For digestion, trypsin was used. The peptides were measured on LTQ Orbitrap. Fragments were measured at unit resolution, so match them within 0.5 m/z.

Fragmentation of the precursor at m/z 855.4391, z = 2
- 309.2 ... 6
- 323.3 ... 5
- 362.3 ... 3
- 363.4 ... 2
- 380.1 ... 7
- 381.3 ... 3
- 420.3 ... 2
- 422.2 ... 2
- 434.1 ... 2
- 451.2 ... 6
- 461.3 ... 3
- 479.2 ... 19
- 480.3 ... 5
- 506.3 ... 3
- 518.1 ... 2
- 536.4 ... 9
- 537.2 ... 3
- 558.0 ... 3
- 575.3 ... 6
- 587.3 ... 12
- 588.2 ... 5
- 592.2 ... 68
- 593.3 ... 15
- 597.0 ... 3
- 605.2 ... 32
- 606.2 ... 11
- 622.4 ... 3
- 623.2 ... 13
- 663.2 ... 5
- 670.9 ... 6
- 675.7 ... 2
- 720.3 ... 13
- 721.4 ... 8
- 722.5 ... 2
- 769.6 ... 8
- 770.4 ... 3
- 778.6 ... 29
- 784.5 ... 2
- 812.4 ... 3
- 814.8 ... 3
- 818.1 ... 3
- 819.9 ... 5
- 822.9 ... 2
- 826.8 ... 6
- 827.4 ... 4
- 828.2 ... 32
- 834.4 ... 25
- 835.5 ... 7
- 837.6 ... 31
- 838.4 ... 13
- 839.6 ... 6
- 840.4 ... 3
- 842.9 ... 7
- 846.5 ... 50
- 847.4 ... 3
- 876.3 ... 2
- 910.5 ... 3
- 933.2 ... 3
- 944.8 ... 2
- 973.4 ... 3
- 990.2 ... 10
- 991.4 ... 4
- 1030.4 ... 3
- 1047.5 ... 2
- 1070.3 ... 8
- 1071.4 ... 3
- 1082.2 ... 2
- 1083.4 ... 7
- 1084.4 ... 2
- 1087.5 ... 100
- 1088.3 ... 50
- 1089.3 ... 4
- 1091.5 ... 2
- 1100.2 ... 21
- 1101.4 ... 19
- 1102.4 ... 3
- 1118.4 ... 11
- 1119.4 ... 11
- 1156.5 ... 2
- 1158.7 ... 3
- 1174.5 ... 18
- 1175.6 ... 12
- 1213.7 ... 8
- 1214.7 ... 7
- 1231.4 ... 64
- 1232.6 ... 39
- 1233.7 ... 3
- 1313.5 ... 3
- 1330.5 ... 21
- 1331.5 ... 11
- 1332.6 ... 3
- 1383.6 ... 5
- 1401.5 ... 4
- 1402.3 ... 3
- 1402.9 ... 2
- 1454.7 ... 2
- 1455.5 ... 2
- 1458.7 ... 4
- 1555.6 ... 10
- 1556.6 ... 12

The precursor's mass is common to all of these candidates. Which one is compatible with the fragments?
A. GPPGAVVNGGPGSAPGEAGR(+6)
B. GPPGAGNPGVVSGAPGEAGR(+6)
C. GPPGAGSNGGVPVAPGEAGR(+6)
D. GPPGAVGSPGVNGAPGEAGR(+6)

GPPGAVGSPGVNGAPGEAGR(+6), candidate D. The matched b and y ions number 14 for A, 14 for B, 14 for C and 24 for D.

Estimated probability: 99%
What each peak is: y12 = 1087.5; y6 = 592.2; y14 = 1231.4; y12 iso1 = 1088.3; precursor-H2O^2+ = 846.5; y14 iso1 = 1232.6; b8-H2O = 605.2; y18^2+ = 778.6; y9 = 834.4; y15 = 1330.5; b6 = 479.2; y13 = 1174.5; y6 iso1 = 593.3; b8 = 623.2; y8 or b9 = 720.3; y13 iso1 = 1175.6; y18 iso1 = 1556.6; b14 = 1118.4; y15 iso1 = 1331.5; b8-H2O iso1 = 606.2; y11 or b12 = 990.2; y18 = 1555.6; b7 = 536.4; b5 = 380.1; y9 iso1 = 835.5; a6 = 451.2; b6 iso1 = 480.3; y7 = 663.2; y17 = 1458.7; b13-NH3 = 1030.4; b7 iso1 = 537.2; b11 = 876.3; b13 = 1047.5; y13-H2O = 1156.5; b18-H2O = 1454.7